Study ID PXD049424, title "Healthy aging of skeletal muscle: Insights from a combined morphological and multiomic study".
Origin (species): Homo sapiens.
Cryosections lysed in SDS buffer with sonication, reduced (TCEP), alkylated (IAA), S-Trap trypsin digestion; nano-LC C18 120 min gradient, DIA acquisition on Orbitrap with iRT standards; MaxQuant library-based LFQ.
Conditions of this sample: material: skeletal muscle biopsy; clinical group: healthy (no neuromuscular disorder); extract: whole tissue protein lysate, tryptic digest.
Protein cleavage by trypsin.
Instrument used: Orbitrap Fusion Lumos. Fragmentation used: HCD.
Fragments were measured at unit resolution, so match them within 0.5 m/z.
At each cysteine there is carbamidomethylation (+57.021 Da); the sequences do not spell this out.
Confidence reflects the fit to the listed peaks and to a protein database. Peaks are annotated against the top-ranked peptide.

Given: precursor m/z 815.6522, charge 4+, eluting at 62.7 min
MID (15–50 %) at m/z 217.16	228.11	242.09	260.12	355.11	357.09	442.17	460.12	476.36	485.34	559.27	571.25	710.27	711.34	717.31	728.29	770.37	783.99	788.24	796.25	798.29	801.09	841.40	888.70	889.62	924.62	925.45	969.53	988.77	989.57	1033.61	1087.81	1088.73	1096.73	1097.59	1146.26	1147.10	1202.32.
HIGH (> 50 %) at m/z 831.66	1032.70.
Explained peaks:
1032.70: y18^2
831.66: y14^2
1146.26: y20^2
924.62: y16^2
1096.73: y19^2
788.24: y13^2
728.29: b6
242.09: y2-18
969.53: b8
711.34: b6-17
355.11: b3-17 or y3-18
841.40: b7
260.12: y2
485.34: b8^2
888.70: y15^2
710.27: b6-18
988.77: y17^2
Interpretation: EKNDLQLQVQSEADSLADAEERCEQLIK
ID confidence: 90%
PTMs: only the fixed ones
Mass error: +3.8 ppm
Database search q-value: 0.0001
Taxon: Homo sapiens
Residues the ladder does not order: E1-Q6, L16-L26, I27-K28